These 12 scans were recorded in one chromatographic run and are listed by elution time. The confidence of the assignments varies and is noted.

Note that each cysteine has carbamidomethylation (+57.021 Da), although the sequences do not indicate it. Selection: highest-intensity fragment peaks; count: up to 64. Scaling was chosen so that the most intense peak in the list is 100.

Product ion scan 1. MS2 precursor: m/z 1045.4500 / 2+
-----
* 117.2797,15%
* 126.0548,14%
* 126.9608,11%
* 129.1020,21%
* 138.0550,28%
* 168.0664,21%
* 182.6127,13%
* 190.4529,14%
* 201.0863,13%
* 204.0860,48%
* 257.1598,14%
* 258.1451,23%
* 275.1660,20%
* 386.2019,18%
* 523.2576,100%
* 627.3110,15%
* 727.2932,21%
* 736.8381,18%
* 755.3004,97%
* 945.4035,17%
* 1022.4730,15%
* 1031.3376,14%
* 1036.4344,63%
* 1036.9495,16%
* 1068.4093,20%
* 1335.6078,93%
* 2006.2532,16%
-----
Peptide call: AEASSGDHPTDTEMKEEQK - strong, 90%
Molecular formula: C83H132N24O37S
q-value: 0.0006
Precursor neutral mass: 2088.885 Da
Peaks accounted for:
  129.1020 y1-H2O
  201.0863 b2
  257.1598 y2-H2O
  258.1451 y2-NH3
  275.1660 y2
  386.2019 y3-H2O
  727.2932 a8
  736.8381 y12²⁺
  755.3004 b8
  945.4035 y17²⁺
  1022.4730 y8
  1036.4344 prec-H2O²⁺
  1036.9495 prec-NH3²⁺
  1068.4093 b11
  1335.6078 y11

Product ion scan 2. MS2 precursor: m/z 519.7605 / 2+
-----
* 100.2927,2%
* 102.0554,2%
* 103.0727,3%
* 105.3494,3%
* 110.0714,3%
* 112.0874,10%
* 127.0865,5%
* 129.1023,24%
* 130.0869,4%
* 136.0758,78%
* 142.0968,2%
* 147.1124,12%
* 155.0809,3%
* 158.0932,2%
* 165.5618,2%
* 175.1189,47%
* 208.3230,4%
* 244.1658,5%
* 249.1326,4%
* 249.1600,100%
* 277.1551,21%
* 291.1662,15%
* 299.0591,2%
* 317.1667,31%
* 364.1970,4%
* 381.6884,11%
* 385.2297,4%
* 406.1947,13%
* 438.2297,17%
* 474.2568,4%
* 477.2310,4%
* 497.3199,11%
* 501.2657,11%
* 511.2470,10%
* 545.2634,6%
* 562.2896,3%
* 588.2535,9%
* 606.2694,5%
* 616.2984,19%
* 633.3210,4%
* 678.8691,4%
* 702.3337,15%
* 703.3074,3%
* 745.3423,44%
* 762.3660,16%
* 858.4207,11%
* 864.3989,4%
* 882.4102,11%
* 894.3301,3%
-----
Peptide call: YIEACARR - very strong, 98%
Molecular formula: C43H71N15O13S
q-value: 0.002
Precursor neutral mass: 1037.506 Da
Peaks accounted for:
  102.0554 imm. E
  112.0874 imm. R-NH3
  136.0758 imm. Y
  158.0932 y1-NH3
  175.1189 y1
  249.1600 a2
  277.1551 b2
  317.1667 y5²⁺
  381.6884 y6²⁺
  385.2297 y3-NH3
  406.1947 b3
  438.2297 y7²⁺
  477.2310 b4
  511.2470 prec-NH3²⁺
  545.2634 y4-NH3
  562.2896 y4
  616.2984 y5-NH3
  633.3210 y5
  745.3423 y6-NH3
  762.3660 y6
  858.4207 y7-NH3
  864.3989 b7

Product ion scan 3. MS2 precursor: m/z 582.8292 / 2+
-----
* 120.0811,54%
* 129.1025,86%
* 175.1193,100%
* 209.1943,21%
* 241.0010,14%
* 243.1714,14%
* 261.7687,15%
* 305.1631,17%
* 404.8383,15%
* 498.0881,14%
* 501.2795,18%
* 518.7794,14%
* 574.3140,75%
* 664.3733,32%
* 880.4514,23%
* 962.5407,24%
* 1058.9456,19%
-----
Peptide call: KRTDLTGAFR - strong, 90%
Molecular formula: C50H85N17O15
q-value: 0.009
Precursor neutral mass: 1163.644 Da
Peaks accounted for:
  120.0811 imm. F
  175.1193 y1
  305.1631 y2-NH3
  501.2795 b4
  518.7794 y9²⁺
  574.3140 prec-NH3²⁺
  664.3733 y6
  880.4514 y8

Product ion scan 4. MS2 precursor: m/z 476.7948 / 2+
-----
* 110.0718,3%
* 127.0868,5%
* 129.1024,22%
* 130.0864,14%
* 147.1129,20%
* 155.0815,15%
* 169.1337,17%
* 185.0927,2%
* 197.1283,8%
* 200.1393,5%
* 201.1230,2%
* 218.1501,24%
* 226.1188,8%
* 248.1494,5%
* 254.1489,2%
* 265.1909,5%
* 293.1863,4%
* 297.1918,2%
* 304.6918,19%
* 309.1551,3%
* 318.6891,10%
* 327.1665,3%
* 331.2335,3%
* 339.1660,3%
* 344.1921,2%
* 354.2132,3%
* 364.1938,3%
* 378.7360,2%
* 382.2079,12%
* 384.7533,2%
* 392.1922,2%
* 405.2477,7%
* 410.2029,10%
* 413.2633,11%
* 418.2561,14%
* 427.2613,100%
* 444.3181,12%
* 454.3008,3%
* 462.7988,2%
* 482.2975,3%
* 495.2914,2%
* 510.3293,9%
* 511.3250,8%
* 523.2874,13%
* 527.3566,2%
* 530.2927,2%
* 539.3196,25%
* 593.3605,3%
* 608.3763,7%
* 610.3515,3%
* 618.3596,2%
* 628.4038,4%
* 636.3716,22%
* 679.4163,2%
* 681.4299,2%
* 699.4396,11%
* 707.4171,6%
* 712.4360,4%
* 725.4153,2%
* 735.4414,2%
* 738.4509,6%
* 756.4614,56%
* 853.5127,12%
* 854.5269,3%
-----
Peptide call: KTPAIPTPK - weak, 45%; alternatively LPSVPQIAK - very weak, 5%
Precursor neutral mass: 951.575 Da
Peaks accounted for, taking the likeliest candidate:
  129.1024 y1-H2O
  130.0864 y1-NH3
  147.1129 y1
  304.6918 b6²⁺
  511.3250 b5
  608.3763 b6

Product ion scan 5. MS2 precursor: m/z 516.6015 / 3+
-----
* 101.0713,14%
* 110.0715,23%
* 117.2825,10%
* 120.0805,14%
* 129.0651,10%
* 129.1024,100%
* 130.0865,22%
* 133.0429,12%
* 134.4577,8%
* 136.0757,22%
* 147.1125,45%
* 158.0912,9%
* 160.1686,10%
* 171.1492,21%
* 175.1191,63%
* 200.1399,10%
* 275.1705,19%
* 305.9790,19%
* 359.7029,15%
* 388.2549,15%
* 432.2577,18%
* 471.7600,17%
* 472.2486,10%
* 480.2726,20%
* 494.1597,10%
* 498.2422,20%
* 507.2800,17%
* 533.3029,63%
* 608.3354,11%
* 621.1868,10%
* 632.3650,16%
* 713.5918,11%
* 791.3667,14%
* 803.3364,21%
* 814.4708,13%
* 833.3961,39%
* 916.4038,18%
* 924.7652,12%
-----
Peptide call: KQQCEELVTGTVR - strong, 90%
Molecular formula: C63H110N20O23S
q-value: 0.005
Precursor neutral mass: 1546.783 Da
Peaks accounted for:
  101.0713 imm. Q
  120.0805 b2-H2O²⁺
  133.0429 imm. C(cam)
  158.0912 y1-NH3
  175.1191 y1
  432.2577 y4
  533.3029 y5
  632.3650 y6
  803.3364 b6
  916.4038 b7

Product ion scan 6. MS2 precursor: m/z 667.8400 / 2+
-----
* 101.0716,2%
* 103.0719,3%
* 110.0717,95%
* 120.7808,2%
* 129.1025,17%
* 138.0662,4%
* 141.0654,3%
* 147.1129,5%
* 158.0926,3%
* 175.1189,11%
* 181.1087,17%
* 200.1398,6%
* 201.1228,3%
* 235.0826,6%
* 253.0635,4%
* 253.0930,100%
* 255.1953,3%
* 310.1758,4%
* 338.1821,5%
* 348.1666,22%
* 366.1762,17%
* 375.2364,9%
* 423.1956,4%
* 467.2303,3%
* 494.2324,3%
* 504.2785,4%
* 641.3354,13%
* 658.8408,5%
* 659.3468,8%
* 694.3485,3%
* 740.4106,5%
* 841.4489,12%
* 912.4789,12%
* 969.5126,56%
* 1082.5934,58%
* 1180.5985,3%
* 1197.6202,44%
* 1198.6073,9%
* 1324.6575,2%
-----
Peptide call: HDIGATVHELSR - strong, 90%
Molecular formula: C56H91N19O19
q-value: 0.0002
Precursor neutral mass: 1333.665 Da
Peaks accounted for:
  110.0717 imm. H
  158.0926 y1-NH3
  175.1189 y1
  201.1228 int. TV
  235.0826 b2-H2O
  253.0930 b2
  338.1821 a3
  348.1666 b3-H2O
  366.1762 b3
  375.2364 y3
  423.1956 b4
  494.2324 b5
  504.2785 y4
  641.3354 y5
  658.8408 prec-H2O²⁺
  659.3468 prec-H2O²⁺ iso1
  694.3485 b7
  740.4106 y6
  841.4489 y7
  912.4789 y8
  969.5126 y9
  1082.5934 y10
  1180.5985 y11-NH3
  1197.6202 y11

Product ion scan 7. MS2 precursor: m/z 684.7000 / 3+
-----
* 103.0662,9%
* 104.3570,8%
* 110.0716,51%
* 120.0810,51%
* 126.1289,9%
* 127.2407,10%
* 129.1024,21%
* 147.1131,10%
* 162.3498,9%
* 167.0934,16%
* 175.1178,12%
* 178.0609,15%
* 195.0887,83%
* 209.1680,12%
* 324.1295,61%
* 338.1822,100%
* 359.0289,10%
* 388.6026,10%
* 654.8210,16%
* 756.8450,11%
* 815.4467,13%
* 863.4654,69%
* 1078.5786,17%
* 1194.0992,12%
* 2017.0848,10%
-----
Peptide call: GHEVTVLTHSKPSLIDYR - strong, 90%
Molecular formula: C91H146N26O28
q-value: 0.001
Precursor neutral mass: 2051.078 Da
Peaks accounted for:
  110.0716 imm. H
  167.0934 a2
  175.1178 y1
  195.0887 b2
  324.1295 b3
  338.1822 y2
  815.4467 y14²⁺
  863.4654 y7
  1078.5786 y9

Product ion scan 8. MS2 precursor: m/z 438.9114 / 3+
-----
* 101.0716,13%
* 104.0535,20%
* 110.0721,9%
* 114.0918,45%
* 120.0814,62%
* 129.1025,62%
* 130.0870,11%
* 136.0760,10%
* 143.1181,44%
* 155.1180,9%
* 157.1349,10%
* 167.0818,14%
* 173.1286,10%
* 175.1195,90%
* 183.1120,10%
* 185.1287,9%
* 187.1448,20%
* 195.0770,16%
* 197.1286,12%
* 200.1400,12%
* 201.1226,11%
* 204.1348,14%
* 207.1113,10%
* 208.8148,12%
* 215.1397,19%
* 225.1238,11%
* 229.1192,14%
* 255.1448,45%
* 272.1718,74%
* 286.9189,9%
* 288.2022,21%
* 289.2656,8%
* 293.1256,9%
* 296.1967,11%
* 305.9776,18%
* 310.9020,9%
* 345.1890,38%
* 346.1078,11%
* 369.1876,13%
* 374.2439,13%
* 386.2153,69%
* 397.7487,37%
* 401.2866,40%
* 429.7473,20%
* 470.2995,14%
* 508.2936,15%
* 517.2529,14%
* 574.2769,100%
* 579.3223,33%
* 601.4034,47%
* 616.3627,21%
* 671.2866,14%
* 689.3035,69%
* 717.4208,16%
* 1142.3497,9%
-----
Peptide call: AKVLTLDGMNPR - very strong, 99%
Molecular formula: C56H99N17O17S
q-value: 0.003
Precursor neutral mass: 1313.712 Da
Peaks accounted for:
  104.0535 imm. M
  175.1195 y1
  183.1120 b2-NH3
  200.1400 b2
  255.1448 y2-NH3
  272.1718 y2
  369.1876 y3-NH3
  386.2153 y3
  517.2529 y4
  574.2769 y5
  671.2866 y6-H2O
  689.3035 y6

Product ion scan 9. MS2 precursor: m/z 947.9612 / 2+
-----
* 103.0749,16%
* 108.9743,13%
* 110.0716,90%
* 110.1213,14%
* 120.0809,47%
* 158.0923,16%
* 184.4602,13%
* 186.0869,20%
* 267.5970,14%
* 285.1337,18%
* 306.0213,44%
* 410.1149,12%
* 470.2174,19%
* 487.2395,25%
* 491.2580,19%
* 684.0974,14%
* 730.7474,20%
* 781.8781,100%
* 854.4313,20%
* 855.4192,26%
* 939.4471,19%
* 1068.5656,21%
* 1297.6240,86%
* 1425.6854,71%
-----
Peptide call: NAFHQNDTIYSLTSAGR - strong, 90%
Molecular formula: C81H123N25O28
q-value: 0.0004
Precursor neutral mass: 1893.908 Da
Peaks accounted for:
  110.0716 imm. H
  120.0809 imm. F
  158.0923 a2
  186.0869 b2
  285.1337 int. FH
  470.2174 b4
  491.2580 y5
  781.8781 y14²⁺
  854.4313 y8
  855.4192 y15²⁺
  939.4471 prec-NH3²⁺
  1068.5656 y10
  1297.6240 y12
  1425.6854 y13

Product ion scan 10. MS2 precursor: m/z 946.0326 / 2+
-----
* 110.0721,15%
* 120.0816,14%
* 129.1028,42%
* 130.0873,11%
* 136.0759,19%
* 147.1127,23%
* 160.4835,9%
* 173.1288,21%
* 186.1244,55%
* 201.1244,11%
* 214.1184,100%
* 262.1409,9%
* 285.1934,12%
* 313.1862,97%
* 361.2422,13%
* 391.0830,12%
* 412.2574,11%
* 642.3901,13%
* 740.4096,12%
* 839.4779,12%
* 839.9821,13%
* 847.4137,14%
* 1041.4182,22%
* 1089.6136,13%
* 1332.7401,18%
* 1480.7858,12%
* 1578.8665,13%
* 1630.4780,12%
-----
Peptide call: NVVVFDKSSEQILATLK - strong, 90%
Molecular formula: C85H143N21O27
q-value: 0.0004
Precursor neutral mass: 1890.051 Da
Peaks accounted for:
  120.0816 imm. F
  129.1028 y1-H2O
  130.0873 y1-NH3
  147.1127 y1
  186.1244 a2
  214.1184 b2
  285.1934 a3
  313.1862 b3
  361.2422 y3
  412.2574 b4
  740.4096 y13²⁺
  839.4779 y15²⁺
  839.9821 y15²⁺ iso1
  1089.6136 y10
  1332.7401 y12
  1578.8665 y14

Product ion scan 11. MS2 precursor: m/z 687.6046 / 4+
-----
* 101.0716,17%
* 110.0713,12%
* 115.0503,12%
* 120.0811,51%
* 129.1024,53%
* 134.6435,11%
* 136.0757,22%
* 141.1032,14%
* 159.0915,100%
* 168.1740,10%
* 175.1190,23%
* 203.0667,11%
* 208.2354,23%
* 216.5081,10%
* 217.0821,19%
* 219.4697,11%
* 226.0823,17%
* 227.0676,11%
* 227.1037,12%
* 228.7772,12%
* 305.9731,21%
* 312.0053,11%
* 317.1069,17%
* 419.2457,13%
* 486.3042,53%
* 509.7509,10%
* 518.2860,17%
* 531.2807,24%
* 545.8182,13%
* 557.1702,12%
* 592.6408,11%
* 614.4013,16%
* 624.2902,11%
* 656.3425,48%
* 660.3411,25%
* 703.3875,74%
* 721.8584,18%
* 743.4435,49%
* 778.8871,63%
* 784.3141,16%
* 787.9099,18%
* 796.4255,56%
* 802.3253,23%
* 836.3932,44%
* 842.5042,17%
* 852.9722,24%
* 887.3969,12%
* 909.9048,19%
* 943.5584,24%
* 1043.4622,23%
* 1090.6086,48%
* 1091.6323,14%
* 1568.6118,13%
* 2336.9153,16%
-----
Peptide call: GGSDPETTGIQIWSEVFTVEKPGGKK - strong, 90%
Molecular formula: C122H191N31O41
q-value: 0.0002
Precursor neutral mass: 2746.389 Da
Peaks accounted for:
  101.0716 imm. Q
  115.0503 b2
  120.0811 imm. F
  129.1024 y1-H2O
  159.0915 imm. W
  203.0667 int. SD
  217.0821 int. SE
  227.1037 int. PE
  317.1069 b4
  486.3042 y5
  531.2807 y14³⁺
  545.8182 y10²⁺
  614.4013 y6
  703.3875 y13²⁺
  743.4435 y7
  784.3141 b9-H2O
  787.9099 y14-NH3²⁺
  796.4255 y14²⁺
  802.3253 b9
  842.5042 y8
  852.9722 y15²⁺
  943.5584 y9
  1043.4622 b11
  1090.6086 y10

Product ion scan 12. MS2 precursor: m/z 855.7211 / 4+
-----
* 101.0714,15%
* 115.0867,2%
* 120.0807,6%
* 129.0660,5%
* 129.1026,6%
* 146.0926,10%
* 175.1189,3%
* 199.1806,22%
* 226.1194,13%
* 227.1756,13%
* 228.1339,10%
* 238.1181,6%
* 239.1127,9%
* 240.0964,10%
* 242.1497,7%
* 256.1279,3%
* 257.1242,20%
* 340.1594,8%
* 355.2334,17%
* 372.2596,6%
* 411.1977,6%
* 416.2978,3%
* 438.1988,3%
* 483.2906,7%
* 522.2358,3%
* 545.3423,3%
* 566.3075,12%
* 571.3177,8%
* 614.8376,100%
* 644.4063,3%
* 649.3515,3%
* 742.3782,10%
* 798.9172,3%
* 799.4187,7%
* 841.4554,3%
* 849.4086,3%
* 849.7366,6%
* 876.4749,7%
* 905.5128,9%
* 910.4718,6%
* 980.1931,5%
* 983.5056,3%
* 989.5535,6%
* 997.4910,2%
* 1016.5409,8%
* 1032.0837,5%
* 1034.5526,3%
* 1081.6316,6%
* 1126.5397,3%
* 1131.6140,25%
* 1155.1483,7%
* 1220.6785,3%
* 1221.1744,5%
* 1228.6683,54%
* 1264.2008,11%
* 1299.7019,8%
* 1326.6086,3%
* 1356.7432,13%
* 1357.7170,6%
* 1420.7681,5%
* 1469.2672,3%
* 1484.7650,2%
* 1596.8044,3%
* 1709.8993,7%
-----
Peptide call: LIQQPQNASMFVNRPALGILPPENFVEKLR - very strong, 99%
Molecular formula: C155H251N43O42S
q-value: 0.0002
Precursor neutral mass: 3418.855 Da
Peaks accounted for:
  101.0714 imm. Q
  120.0807 imm. F
  175.1189 y1
  199.1806 a2
  226.1194 int. QP
  227.1756 b2
  242.1497 int. IQ
  257.1242 int. QQ
  340.1594 int. PQN
  355.2334 b3
  411.1977 int. PQNA
  416.2978 y3
  438.1988 int. PPEN
  483.2906 b4
  545.3423 y4
  566.3075 y9²⁺
  614.8376 y10²⁺
  644.4063 y5
  876.4749 b8-NH3
  905.5128 y7
  983.5056 b18²⁺
  1016.5409 y8-H2O
  1032.0837 y18²⁺
  1034.5526 y8
  1081.6316 y19²⁺
  1131.6140 y9
  1155.1483 y20²⁺
  1220.6785 y21²⁺
  1221.1744 y21²⁺ iso1
  1228.6683 y10
  1264.2008 y22²⁺
  1299.7019 y23²⁺
  1356.7432 y24²⁺
  1357.7170 b12
  1420.7681 y25²⁺
  1469.2672 y26²⁺

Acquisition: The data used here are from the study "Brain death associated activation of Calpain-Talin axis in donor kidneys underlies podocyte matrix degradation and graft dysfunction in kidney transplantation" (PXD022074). Sample source (organism): Homo sapiens. Recorded for this sample: run type: fraction series; material: kidney cortex biopsy, pooled; fraction: gel slice 13. The digesting enzyme was trypsin. These spectra were measured on Q Exactive HF.